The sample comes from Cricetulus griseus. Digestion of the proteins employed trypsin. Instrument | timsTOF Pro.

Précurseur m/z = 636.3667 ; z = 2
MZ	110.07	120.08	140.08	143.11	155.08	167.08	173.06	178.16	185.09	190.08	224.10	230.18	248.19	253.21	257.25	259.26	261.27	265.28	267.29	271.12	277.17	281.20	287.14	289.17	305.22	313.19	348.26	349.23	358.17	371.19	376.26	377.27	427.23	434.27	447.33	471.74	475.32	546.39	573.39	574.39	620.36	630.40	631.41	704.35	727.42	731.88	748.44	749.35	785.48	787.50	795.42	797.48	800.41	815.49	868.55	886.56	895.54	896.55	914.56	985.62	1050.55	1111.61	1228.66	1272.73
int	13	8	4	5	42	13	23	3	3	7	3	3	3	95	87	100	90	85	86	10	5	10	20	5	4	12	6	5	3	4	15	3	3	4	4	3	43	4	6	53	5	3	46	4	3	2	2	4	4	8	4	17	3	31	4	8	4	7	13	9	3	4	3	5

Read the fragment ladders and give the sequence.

Neutral mass 1270.719 Da (precursor m/z 636.3667, 2+).

y series from the C-terminal end, starting value H2O + H+ (19.018):
y2 190.08: +171.06 = a gap that fits G + N (order open)
y3 287.14: +97.06 = P
y4 358.17: +71.03 = A
The last y ion falls 913.56 short of MH+, which corresponds to residues not identified by this step

b series, reading in from the N-terminus, initial value a proton (1.007):
b1 376.26: +375.25 = A with the terminal +304.21
b2 475.32: +99.06 = V
b3 574.39: +99.07 = V
b4 631.41: +57.02 = G
b6 815.49: +184.08 = a gap that fits P + S (order open)
b7 914.56: +99.07 = V
b8 985.62: +71.06 = A
What is left from the last b ion to MH+ less water: 268.10 = a gap that fits H + M (order open)

Sequence with mass gaps: [+304.2071]-AVVG{184.08}VAP{171.06}.

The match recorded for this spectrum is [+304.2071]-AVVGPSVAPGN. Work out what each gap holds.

PS weighs 184.085, for the gap of 184.08.
GN weighs 171.064, for the gap of 171.06.
Peptide mass: 1270.721 Da (calculated).

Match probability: 99%
Interpreted peaks:
574.39,b3
631.41,b4
475.32,b2
815.49,b6
287.14,y3
797.48,b6-H2O
376.26,b1
914.56,b7
985.62,b8
787.50,a6
886.56,a7
896.55,b7-H2O
190.08,y2
348.26,a1
546.39,a3
447.33,a2
358.17,y4